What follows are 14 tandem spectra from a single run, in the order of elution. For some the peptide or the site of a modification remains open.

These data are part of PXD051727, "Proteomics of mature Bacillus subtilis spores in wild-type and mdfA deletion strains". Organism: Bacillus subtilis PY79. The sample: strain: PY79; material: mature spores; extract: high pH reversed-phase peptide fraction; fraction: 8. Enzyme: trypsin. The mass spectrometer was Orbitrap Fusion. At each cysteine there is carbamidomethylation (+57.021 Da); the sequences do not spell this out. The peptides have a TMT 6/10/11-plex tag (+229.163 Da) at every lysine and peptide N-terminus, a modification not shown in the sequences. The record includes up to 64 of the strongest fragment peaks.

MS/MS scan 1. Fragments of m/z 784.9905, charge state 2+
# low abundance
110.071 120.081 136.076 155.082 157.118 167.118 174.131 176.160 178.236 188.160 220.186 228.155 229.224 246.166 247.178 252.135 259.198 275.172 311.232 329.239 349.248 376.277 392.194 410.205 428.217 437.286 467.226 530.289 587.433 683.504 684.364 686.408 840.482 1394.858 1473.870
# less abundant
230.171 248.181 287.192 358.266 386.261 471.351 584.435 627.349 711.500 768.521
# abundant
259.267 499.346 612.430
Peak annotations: {"155.082": "internal-GP", "230.171": "intact tag", "259.198": "a1+", "287.192": "b1+", "358.266": "a2+", "376.277": "y1+", "386.261": "b2+", "471.351": "a3+", "499.346": "b3+", "584.435": "a4+", "612.430": "b4+", "683.504": "a5+", "686.408": "y5-H2O+", "711.500": "b5+", "768.521": "b6+", "840.482": "y7-H2O+"}
Candidate: GVLLVGPP[Oxidation]GTGK
ID confidence: 70%
Alternatives: another sequence or form (30%)

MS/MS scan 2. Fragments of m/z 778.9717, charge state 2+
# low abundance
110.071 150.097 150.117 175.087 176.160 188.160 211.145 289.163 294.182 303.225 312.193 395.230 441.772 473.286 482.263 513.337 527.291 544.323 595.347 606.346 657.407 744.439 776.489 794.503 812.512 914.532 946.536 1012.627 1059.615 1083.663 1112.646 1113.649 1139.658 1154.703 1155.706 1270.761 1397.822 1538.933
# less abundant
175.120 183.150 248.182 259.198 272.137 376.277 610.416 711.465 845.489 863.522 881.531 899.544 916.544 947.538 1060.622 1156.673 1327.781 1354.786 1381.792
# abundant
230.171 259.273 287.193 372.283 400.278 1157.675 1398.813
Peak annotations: {"175.120": "y1+", "230.171": "intact tag", "259.198": "a1+", "272.137": "y2-NH3+", "287.193": "b1+", "289.163": "y2+", "294.182": "internal-PLT-H2O", "312.193": "internal-PLT", "372.283": "a2+", "400.278": "b2+", "473.286": "y4+", "527.291": "y5-NH3+", "544.323": "y5+", "610.416": "b4+", "657.407": "y6+", "711.465": "b5+", "744.439": "y7+", "794.503": "b6-H2O+", "812.512": "b6+", "845.489": "y8+", "881.531": "b7-H2O+", "899.544": "b7+", "946.536": "y9+", "947.538": "y9+ isotope", "1012.627": "b8+", "1059.615": "y10+", "1060.622": "y10+ isotope", "1083.663": "b9+", "1154.703": "b10+", "1155.706": "b10+ isotope", "1156.673": "y11+", "1157.675": "y11+ isotope"}
Candidate: GIPLTTSIAALNR picked at isotope +1
ID confidence: 99%
Modified residues: only the fixed ones
Organism: Bacillus subtilis

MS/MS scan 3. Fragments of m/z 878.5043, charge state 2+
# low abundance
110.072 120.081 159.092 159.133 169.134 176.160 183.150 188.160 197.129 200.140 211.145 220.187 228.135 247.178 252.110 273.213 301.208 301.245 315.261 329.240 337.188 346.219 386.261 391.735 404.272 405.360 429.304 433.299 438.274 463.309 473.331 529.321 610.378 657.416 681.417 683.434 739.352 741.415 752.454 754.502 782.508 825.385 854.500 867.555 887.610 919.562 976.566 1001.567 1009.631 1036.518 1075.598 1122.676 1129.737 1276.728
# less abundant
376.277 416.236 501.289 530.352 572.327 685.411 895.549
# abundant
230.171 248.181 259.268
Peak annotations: {"120.081": "imm(F)", "230.171": "intact tag", "273.213": "a1+", "301.208": "b1+", "376.277": "y1+", "416.236": "b2+", "463.309": "y2+", "529.321": "b3+", "610.378": "y3+", "681.417": "y4+", "752.454": "y5+", "1075.598": "b8+"}
Candidate: AN[Deamidated]LINTFAAFSK
ID confidence: 90%
Modified residues: deamidation on N2
Organism: Bacillus subtilis

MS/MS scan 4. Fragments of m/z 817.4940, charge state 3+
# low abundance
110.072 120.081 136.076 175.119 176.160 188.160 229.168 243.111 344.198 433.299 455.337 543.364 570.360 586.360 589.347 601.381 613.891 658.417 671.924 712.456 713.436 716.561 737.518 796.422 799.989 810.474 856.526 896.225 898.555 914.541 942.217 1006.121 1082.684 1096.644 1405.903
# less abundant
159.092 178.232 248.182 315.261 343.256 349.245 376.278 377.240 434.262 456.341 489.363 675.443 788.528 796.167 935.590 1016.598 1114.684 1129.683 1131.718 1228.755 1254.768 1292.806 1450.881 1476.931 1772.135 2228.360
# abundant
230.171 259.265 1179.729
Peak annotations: {"120.081": "imm(F)", "159.092": "imm(W)", "230.171": "intact tag", "344.198": "internal-PVF", "349.245": "a1+", "376.278": "y1+", "377.240": "b1+", "434.262": "b2+", "489.363": "y2+", "658.417": "y3-NH3+", "675.443": "y3+", "788.528": "y4+", "810.474": "b6-CH4SO+", "935.590": "y5+", "1114.684": "y7-NH3+", "1131.718": "y7+", "1254.768": "b8-CH4SO+", "1450.881": "b10-CH4SO+", "1772.135": "y11+"}
Candidate: FGPM[Oxidation]PVSKPVFLWLK picked at isotope +1
ID confidence: 95%
Modified residues: oxidation on M4
Organism: Bacillus subtilis

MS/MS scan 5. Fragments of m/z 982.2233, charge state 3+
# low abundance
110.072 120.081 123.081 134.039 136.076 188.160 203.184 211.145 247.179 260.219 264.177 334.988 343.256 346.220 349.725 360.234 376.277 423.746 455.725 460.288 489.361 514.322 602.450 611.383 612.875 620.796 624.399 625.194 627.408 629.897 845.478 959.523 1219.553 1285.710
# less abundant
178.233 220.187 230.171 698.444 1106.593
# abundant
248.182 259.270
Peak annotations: {"110.072": "imm(H)", "120.081": "imm(F)", "136.076": "imm(Y)", "230.171": "intact tag", "376.277": "y1+", "489.361": "y2+", "514.322": "b3+", "602.450": "y3+", "627.408": "b4+", "698.444": "b5+", "845.478": "b6+", "959.523": "b7+", "1106.593": "b8+", "1285.710": "y10+"}
Candidate: NAVLAM[Oxidation]NFIGIGLVPDGGGHYLLK picked at isotope +1
ID confidence: 90%
Modified residues: oxidation on M6
Organism: Bacillus subtilis

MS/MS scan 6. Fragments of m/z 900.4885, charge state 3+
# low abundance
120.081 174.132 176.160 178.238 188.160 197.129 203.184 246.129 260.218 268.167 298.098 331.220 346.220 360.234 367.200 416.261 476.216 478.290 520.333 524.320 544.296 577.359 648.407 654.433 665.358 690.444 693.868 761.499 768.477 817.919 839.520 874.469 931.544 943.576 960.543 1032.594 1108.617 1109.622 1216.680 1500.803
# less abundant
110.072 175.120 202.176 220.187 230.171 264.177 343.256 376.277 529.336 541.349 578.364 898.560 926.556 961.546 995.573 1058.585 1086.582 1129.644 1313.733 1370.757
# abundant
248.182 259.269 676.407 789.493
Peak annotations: {"110.072": "imm(H)", "120.081": "imm(F)", "175.120": "y1+", "230.171": "intact tag", "268.167": "internal-PVA", "343.256": "b1+", "476.216": "internal-PTYN", "524.320": "y5-NH3+", "529.336": "b2+", "541.349": "y5+", "648.407": "a3+", "654.433": "y6+", "676.407": "b3+", "761.499": "a4+", "768.477": "y7+", "789.493": "b4+", "898.560": "a5+", "926.556": "b5+", "931.544": "y8+", "1032.594": "y9+", "1058.585": "a6+", "1086.582": "b6+", "1129.644": "y10+", "1216.680": "y11+", "1313.733": "y12+", "1370.757": "y13+"}
Candidate: LWFLHCLEGPSPTYNIPVAVR picked at isotope +1
ID confidence: 99%
Modified residues: only the fixed ones
Organism: Bacillus subtilis

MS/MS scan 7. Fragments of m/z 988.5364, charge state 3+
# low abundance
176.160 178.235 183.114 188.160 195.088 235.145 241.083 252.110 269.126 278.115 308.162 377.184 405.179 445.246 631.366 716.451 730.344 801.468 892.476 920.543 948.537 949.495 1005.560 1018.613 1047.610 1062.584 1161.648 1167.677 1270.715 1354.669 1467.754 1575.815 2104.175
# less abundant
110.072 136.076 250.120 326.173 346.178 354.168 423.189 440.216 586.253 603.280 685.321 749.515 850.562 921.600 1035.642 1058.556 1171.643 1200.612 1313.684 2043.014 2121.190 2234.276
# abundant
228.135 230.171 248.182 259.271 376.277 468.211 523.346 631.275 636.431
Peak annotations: {"110.072": "imm(H)", "136.076": "imm(Y)", "230.171": "intact tag", "252.110": "internal-GGH", "376.277": "y1+", "377.184": "internal-NYV", "523.346": "y2+", "636.431": "y3+", "749.515": "y4+", "850.562": "y5+", "921.600": "y6+", "1018.613": "y7-NH3+", "1035.642": "y7+", "2043.014": "b17+", "2104.175": "y18+"}
Candidate: Q[Ammonia-loss]ELNYVLSNSLGFGGHNATLIFK
ID confidence: 15%
Alternatives: QELN[Ammonia-loss]YVLSNSLGFGGHNATLIFK (15%); QELNYVLSN[Ammonia-loss]SLGFGGHNATLIFK (10%); another sequence or form (60%)
The fragments leave the site open.

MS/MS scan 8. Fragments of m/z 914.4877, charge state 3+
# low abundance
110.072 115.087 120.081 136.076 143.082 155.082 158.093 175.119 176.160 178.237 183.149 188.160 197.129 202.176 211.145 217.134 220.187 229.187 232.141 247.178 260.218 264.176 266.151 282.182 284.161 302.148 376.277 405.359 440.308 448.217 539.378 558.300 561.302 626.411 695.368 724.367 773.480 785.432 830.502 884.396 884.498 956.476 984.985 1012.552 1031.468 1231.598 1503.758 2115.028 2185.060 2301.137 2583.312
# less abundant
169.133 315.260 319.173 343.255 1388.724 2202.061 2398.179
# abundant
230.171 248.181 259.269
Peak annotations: {"120.081": "imm(F)", "136.076": "imm(Y)", "158.093": "y1-NH3+", "175.119": "y1+", "230.171": "intact tag", "232.141": "y2+", "266.151": "internal-PVS-H2O", "284.161": "internal-PVS", "302.148": "y3-NH3+", "315.260": "a1+", "319.173": "y3+", "343.255": "b1+", "440.308": "b2+", "448.217": "y4+", "539.378": "b3+", "561.302": "y5+", "626.411": "b4+", "724.367": "y6+", "773.480": "b5+", "830.502": "b6+", "884.396": "y7+", "1031.468": "y8+", "1388.724": "y9+", "1503.758": "y10+", "2115.028": "y15+", "2202.061": "y16+", "2301.137": "y17+", "2398.179": "y18+"}
Candidate: LPVSFGPFYDKFCYLESGR picked at isotope +1
ID confidence: 90%
Modified residues: only the fixed ones
Organism: Bacillus subtilis

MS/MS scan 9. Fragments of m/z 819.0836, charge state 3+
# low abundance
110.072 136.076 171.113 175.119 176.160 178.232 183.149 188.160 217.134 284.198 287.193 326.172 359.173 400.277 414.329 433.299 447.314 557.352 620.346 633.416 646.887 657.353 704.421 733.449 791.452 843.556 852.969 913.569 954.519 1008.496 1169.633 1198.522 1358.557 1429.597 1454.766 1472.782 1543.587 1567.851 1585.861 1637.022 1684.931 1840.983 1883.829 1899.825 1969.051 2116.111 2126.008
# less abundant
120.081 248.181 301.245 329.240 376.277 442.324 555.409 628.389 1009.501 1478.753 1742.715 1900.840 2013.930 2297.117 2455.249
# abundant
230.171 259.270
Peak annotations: {"120.081": "imm(F)", "230.171": "intact tag", "301.245": "a1+", "329.240": "b1+", "359.173": "internal-PFN", "376.277": "y1+", "414.329": "a2+", "442.324": "b2+", "555.409": "b3+", "913.569": "b6+", "1198.522": "y7+", "1358.557": "y8+", "1429.597": "y9+", "1883.829": "y13-NH3+", "1900.840": "y13+", "2013.930": "y14+", "2455.249": "p+"}
Candidate: VIIPFNIACGECFFCK with a sodium ion in place of a proton (+21.982 Da) (unlocalised)
ID confidence: 90%
Organism: Bacillus subtilis

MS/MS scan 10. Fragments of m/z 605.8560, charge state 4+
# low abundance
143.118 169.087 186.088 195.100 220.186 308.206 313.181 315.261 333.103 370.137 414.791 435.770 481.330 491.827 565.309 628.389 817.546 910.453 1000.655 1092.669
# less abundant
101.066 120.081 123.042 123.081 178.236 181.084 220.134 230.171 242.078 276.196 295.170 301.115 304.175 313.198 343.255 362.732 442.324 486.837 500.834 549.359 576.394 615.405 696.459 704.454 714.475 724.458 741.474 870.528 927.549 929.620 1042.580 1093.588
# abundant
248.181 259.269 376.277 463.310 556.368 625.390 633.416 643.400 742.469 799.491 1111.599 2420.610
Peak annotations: {"120.081": "imm(F)", "186.088": "internal-GAG", "230.171": "intact tag", "301.115": "internal-GAGD", "308.206": "y4-H2O++", "315.261": "a1+", "343.255": "b1+", "376.277": "y1+", "442.324": "b2+", "463.310": "y2+", "556.368": "b3+", "576.394": "y3+", "615.405": "y4-H2O+", "625.390": "b4-H2O+", "633.416": "y4+", "643.400": "b4+", "704.454": "y5+", "714.475": "a5+", "724.458": "b5-H2O+", "742.469": "b5+", "799.491": "b6+", "817.546": "y6+", "870.528": "b7+", "927.549": "b8+", "1042.580": "b9+", "1092.669": "y9+", "1111.599": "b10-H2O+"}
Candidate: LVNSVGAGDSVVAGFLAGISK picked at isotope +1
ID confidence: 99%
Modified residues: only the fixed ones
Organism: Bacillus subtilis

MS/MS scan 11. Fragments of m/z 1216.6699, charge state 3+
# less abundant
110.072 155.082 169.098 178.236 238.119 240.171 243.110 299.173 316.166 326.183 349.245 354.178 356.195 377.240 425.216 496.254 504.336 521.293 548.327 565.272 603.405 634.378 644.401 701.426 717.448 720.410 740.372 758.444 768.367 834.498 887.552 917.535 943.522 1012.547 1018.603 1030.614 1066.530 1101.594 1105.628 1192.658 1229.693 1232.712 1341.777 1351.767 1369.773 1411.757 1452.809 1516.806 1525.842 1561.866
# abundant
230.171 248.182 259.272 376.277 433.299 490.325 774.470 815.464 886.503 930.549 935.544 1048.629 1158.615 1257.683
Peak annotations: {"110.072": "imm(H)", "230.171": "intact tag", "316.166": "internal-PAF", "376.277": "y1+", "433.299": "y2+", "521.293": "b2+", "548.327": "y3+", "634.378": "b3+", "720.410": "y5+", "834.498": "b5+", "917.535": "b6-H2O+", "930.549": "y7+", "935.544": "b6+", "1030.614": "b7-H2O+", "1048.629": "b7+", "1229.693": "y10+", "1232.712": "b9+", "1341.777": "a10+", "1351.767": "b10-H2O+", "1369.773": "b10+", "1452.809": "b11-CH4SO+", "1516.806": "b11+"}
Candidate: YQLSLTLPSHM[Oxidation]IPAFFVQVDAIPLTAN[Deamidated]GK picked at isotope +1
ID confidence: 90%
Modified residues: oxidation on M11 and deamidation on N27
Organism: Bacillus subtilis

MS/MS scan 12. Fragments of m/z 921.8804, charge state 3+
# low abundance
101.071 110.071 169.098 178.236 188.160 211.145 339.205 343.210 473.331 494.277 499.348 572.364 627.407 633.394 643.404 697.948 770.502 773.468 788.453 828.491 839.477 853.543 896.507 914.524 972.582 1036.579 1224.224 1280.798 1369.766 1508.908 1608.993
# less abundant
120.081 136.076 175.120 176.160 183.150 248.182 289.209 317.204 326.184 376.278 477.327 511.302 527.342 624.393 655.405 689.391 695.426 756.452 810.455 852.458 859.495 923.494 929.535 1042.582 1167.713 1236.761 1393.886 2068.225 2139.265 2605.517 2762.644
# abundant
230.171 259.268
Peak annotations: {"101.071": "imm(Q)", "175.120": "y1+", "230.171": "intact tag", "289.209": "a1+", "317.204": "b1+", "326.184": "y3-NH3+", "339.205": "internal-PIQ", "343.210": "y3+", "494.277": "y5-NH3+", "499.348": "a3+", "511.302": "y5+", "527.342": "b3+", "624.393": "y6+", "627.407": "a4+", "655.405": "b4+", "695.426": "y7+", "756.452": "b5+", "810.455": "y8+", "896.507": "b7-H2O+", "914.524": "b7+", "1042.582": "b8+", "1167.713": "y9+", "1280.798": "y10+", "1369.766": "b11+", "1393.886": "y11+", "1508.908": "y12+", "2068.225": "b15+", "2139.265": "b16+", "2762.644": "p+"}
Candidate: SPIQTTGQLVDLIKDAIPAPAR picked at isotope +1
ID confidence: 99%
Modified residues: only the fixed ones
Organism: Bacillus subtilis

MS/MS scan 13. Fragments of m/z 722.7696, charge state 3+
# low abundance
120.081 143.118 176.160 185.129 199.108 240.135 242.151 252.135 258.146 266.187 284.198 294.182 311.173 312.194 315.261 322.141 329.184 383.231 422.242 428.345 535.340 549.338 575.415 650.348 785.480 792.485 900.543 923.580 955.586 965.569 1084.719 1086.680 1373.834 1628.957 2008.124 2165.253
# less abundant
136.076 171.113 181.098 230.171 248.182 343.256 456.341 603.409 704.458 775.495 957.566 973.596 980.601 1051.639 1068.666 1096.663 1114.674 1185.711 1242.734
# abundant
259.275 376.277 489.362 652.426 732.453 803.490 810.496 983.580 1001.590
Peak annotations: {"120.081": "imm(F)", "136.076": "imm(Y)", "143.118": "internal-GI-CO", "171.113": "internal-GI", "181.098": "internal-PT-H2O", "185.129": "internal-IA", "199.108": "internal-PT", "230.171": "intact tag", "240.135": "internal-GIS-H2O", "242.151": "internal-IAG", "258.146": "internal-GIS", "294.182": "internal-PTI-H2O", "312.194": "internal-PTI", "315.261": "a1+", "322.141": "internal-SAY", "329.184": "internal-AGIS", "343.256": "b1+", "376.277": "y1+", "383.231": "internal-APTI", "428.345": "a2+", "456.341": "b2+", "489.362": "y2+", "575.415": "a3+", "603.409": "b3+", "652.426": "y3+", "704.458": "a4+", "732.453": "b4+", "775.495": "a5+", "785.480": "b5-H2O+", "792.485": "y5-H2O+", "803.490": "b5+", "810.496": "y5+", "900.543": "b6+", "923.580": "y6+", "973.596": "a7+", "980.601": "y7+", "983.580": "b7-H2O+", "1001.590": "b7+", "1051.639": "y8+", "1086.680": "a8+", "1096.663": "b8-H2O+", "1114.674": "b8+", "1185.711": "b9+", "1242.734": "b10+"}
Candidate: LLFEAPTIAGISAYLK picked at isotope +1
ID confidence: 99%
Modified residues: only the fixed ones
Organism: Bacillus subtilis

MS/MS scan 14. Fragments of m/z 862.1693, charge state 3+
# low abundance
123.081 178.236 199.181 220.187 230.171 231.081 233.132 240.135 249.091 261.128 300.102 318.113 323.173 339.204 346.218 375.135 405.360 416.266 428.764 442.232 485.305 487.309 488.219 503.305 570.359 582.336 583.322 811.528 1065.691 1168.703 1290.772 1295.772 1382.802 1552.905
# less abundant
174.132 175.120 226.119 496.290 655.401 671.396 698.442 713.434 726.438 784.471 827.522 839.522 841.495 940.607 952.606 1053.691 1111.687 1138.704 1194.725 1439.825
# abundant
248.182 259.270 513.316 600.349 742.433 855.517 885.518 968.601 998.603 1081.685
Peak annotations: {"175.120": "y1+", "226.119": "internal-PQ", "230.171": "intact tag", "231.081": "internal-TM[Oxidation]-H2O", "233.132": "internal-M[Oxidation]L-CO", "249.091": "internal-TM[Oxidation]", "261.128": "internal-M[Oxidation]L", "339.204": "internal-PQI", "416.266": "y3+", "487.309": "b3+", "496.290": "y4-NH3+", "513.316": "y4+", "583.322": "y5-NH3+", "671.396": "b5+", "713.434": "y6+", "742.433": "b6+", "784.471": "y7+", "827.522": "a7+", "855.517": "b7+", "885.518": "y8+", "940.607": "a8+", "968.601": "b8+", "998.603": "y9+", "1053.691": "a9+", "1081.685": "b9+", "1111.687": "y10+", "1138.704": "b10+", "1194.725": "y11-CH4SO+", "1295.772": "y12-CH4SO+", "1382.802": "y13-CH4SO+", "1439.825": "y14-CH4SO+", "1552.905": "y15-CH4SO+"}
Candidate: GISP[Oxidation]AALIIGSTM[Oxidation]LITALSPQIR
ID confidence: 70%
Alternatives: another sequence or form (30%)